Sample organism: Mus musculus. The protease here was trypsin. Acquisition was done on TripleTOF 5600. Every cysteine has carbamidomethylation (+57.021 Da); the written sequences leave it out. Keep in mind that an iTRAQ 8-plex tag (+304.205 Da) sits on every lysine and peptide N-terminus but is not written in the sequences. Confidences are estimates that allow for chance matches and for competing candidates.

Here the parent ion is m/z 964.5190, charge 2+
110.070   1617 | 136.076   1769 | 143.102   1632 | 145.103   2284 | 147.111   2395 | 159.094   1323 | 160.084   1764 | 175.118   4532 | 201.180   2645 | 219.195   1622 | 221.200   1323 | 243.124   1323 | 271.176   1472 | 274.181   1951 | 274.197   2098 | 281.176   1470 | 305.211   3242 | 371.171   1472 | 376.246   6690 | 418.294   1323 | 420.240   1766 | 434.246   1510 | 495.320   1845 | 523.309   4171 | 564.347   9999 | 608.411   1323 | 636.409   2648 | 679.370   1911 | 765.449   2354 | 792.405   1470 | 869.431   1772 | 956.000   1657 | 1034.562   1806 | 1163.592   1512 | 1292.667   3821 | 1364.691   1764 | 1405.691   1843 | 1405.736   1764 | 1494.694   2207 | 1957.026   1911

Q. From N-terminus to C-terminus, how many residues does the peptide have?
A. 13 amino acid residues.

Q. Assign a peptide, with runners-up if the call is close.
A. AFLEENQLDYIIR
Conf.: high, 99%

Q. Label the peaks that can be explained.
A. Imm-Y (136.076) | y(1) (175.118) | y(2)-NH3 (271.176) | whole tag (305.211) | b(1) (376.246) | a(2) (495.320) | b(2) (523.309) | y(4) (564.347) | a(3) (608.411) | b(3) (636.409) | y(5) (679.370) | b(4) (765.449) | p-NH3(2+) (956.000) | y(8) (1034.562) | y(9) (1163.592) | y(10) (1292.667) | b(9) (1364.691) | y(11) (1405.736)

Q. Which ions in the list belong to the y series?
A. y1, y4, y5, y8, y9, y10 and y11.

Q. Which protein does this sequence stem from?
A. Serine/threonine-protein phosphatase 5 (Ppp5c, Q60676), residues 413 to 425.

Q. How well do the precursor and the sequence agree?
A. Taking 964.5252 as the calculated m/z, the error equals -6.4 ppm.

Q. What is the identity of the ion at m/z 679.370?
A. The ion observed at m/z 679.370 is y(5). It represents the last 5 residues (DYIIR), charge 1+.